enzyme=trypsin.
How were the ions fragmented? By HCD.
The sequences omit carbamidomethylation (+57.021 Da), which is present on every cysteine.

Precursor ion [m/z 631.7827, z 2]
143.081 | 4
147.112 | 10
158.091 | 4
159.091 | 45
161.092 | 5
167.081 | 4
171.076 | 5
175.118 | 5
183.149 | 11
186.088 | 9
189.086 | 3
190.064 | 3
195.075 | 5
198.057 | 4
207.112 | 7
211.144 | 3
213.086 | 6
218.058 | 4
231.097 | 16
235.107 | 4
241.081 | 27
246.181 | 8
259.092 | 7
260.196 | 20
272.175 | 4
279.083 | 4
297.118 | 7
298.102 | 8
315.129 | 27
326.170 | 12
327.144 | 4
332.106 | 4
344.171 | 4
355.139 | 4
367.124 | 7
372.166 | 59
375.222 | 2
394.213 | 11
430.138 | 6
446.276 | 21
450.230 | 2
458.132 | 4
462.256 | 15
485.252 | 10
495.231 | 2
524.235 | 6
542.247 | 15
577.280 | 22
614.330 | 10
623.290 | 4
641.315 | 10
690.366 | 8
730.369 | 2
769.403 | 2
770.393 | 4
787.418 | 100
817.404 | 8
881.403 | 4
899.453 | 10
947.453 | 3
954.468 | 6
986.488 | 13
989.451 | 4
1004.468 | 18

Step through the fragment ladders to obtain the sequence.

Taking the precursor at m/z 631.7827 with its charge of 2+, we get a neutral mass of 1261.551 Da.

y ladder, read from the C-terminal end, beginning with water plus a proton (19.018):
y1 147.112: +128.094 = K
y2 246.181: +99.069 = V
y3 375.222: +129.041 = E
y4 462.256: +87.034 = S
y5 577.280: +115.024 = D
y6 690.366: +113.086 = L/I
y7 787.418: +97.052 = P
y8 947.453: +160.035 = C(+57.02)
y9 1004.468: +57.015 = G
Mass difference, last y ion to MH+: 258.09 = perhaps E + E

Together the steps give <gap 258.09>GCPLDSEVK, with each open stretch written as its mass. L = Leu or Ile.

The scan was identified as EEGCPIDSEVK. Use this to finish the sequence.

The gap of 258.09 is EE, calculated 258.085.
Peptide mass: 1261.550 Da (calculated).

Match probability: 0.99
Annotated peaks: y1 (147.112), a2 (231.097), b2-H2O (241.081), y2 (246.181), b2 (259.092), b3-H2O (298.102), internal-PID (326.170), internal-DSE (332.106), y3 (375.222), y7++ (394.213), b4-H2O (458.132), y4 (462.256), internal-PIDSE (542.247), y5 (577.280), internal-PIDSEV (641.315), y6 (690.366), y7-H2O (769.403), y7-NH3 (770.393), y7 (787.418), y8 (947.453), y9 (1004.468)